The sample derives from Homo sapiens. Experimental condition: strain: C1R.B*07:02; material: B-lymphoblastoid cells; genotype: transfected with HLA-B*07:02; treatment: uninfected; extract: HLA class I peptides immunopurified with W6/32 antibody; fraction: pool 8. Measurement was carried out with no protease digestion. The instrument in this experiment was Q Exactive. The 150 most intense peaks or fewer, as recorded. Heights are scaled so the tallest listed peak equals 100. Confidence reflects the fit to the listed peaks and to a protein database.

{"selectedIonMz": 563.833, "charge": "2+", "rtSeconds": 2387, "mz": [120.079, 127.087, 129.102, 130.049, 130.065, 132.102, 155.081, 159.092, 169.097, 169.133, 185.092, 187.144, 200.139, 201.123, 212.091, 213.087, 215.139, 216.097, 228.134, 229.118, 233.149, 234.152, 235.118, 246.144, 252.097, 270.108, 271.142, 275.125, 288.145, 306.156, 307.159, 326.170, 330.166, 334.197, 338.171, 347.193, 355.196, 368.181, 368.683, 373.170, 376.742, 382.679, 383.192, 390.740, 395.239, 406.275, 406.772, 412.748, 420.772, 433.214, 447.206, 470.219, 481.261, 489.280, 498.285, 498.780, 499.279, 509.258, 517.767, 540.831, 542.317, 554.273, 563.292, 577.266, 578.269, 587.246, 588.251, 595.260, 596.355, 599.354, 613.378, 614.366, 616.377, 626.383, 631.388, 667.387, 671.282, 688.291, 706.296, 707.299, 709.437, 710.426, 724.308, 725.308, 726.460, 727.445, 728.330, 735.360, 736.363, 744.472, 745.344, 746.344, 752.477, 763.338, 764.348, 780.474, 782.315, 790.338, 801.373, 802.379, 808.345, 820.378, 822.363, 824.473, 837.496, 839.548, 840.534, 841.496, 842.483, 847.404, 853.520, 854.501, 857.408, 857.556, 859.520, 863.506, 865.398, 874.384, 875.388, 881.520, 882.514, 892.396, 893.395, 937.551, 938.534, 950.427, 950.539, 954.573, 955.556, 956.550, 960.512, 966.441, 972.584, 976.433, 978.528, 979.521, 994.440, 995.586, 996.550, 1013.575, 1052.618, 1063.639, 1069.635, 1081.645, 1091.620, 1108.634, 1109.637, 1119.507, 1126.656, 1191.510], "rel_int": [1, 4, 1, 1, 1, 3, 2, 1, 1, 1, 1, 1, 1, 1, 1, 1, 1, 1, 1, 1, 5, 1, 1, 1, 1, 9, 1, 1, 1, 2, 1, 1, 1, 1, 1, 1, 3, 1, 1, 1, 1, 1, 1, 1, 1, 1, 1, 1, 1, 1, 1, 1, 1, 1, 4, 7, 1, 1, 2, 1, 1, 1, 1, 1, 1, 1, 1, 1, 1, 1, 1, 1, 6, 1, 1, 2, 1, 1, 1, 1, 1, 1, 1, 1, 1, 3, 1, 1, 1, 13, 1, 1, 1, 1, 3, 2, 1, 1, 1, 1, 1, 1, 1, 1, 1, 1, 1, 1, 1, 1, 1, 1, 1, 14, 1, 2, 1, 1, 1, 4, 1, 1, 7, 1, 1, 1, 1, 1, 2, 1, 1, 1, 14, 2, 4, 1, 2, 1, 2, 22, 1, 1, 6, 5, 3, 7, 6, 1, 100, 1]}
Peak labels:
  127.087 a2
  132.102 y1
  155.081 b2
  228.134 y2-H2O
  229.118 y2-NH3
  246.144 y2
  252.097 b3-H2O
  270.108 b3
  326.170 PDL internal
  330.166 y3-NH3
  334.197 b6²⁺
  347.193 y3
  355.196 a4
  383.192 b4
  390.740 b7²⁺
  420.772 y7-NH3²⁺
  489.280 b9-H2O²⁺
  498.285 b9²⁺
  599.354 y5-NH3
  616.377 y5
  667.387 b6
  726.460 y6-H2O
  727.445 y6-NH3
  744.472 y6
  752.477 a7
  780.474 b7
  839.548 y7-H2O
  840.534 y7-NH3
  853.520 a8
  857.556 y7
  863.506 b8-H2O
  881.520 b8
  954.573 y8-H2O
  955.556 y8-NH3
  972.584 y8
  978.528 b9-NH3
  1052.618 y9-NH3
  1069.635 y9
  1126.656 prec
Best hit: GPDLKRLTNL
Confidence: 0.99
Molecular formula: C49H87N15O15
Monoisotopic mass: 1125.6506 Da
Explained intensity: 63%
Cleavages seen: 9 of 9
Protein's organism: Homo sapiens
Order taken from the database: none